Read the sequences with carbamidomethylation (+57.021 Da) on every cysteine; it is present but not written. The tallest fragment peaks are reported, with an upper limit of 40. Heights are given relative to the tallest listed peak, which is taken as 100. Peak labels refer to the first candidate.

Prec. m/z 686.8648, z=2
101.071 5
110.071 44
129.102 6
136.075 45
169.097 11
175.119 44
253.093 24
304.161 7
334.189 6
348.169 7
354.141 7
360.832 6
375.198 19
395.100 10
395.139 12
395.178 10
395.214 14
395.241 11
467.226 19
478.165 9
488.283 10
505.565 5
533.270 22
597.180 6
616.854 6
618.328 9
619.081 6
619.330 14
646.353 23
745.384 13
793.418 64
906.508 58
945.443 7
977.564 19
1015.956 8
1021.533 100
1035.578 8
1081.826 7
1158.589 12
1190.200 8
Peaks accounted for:
ion	m/z
y_1 +R	175.12
y_2 +E	304.16
y_3 +A	375.20
y_5 +SA	533.27
y_6 +I	646.35
y_7 +F	793.42
y_8 +I	906.51
y_9 +D	1021.53
y_10 +H	1158.59
b_4	467.23
b_3-H2O	334.19
internal-HD	253.09
internal-THD	354.14
H immonium	110.07
Peptide call: LTHDIFISAAER, probability 99%
Mods: none; Calculated mass: 1371.7147 Da; Mass error: +0.3 ppm; Share of listed intensity explained: 62%; Bonds covered: 9 of 11; Organism: Schistosoma mansoni; Order taken from the database: L1-T2, S8-A9

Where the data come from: Taxon: Schistosoma mansoni. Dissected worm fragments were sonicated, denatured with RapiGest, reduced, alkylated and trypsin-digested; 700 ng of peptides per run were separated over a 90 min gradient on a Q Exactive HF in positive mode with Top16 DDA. The sample: material: esophageal fragment of adult worm; time: adult, 45 days after mouse infection. Proteolytic enzyme: trypsin. The data come from Q Exactive HF.